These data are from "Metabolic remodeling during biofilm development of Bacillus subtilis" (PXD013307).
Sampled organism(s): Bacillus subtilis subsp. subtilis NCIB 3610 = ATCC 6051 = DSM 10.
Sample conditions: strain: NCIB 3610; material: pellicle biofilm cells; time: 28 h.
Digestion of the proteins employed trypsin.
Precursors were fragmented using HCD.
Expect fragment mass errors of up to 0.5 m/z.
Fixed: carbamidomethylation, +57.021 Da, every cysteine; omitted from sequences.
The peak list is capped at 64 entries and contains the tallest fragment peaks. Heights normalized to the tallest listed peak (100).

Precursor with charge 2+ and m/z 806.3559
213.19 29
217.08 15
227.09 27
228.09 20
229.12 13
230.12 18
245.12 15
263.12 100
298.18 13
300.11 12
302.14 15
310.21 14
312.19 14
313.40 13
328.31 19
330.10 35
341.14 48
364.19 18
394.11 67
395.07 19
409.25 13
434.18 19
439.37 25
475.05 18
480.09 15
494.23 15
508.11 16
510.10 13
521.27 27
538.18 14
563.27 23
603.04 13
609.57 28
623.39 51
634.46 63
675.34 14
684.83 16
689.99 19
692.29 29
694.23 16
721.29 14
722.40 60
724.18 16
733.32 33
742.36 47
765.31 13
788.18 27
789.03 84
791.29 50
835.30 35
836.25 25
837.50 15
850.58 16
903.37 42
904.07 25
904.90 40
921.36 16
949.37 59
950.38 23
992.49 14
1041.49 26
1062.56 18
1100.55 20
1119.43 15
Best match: M[Oxidation]DMPEAAENLEAFK (0.98)
Chemical formula: C68H106N16O25S2; Cleavages seen: 8 of 13; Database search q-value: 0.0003; Protein: GTPase Obg (obg, P20964); Location: 284-297; Species: Bacillus subtilis
Annotation: 245.12 = b2-18; 263.12 = b2; 394.11 = b3; 395.07 = b3 13C; 494.23 = y4; 675.34 = y12^2+; 721.29 = y6; 733.32 = y13^2+; 850.58 = y7; 921.36 = y8; 992.49 = y9; 1100.55 = b10-18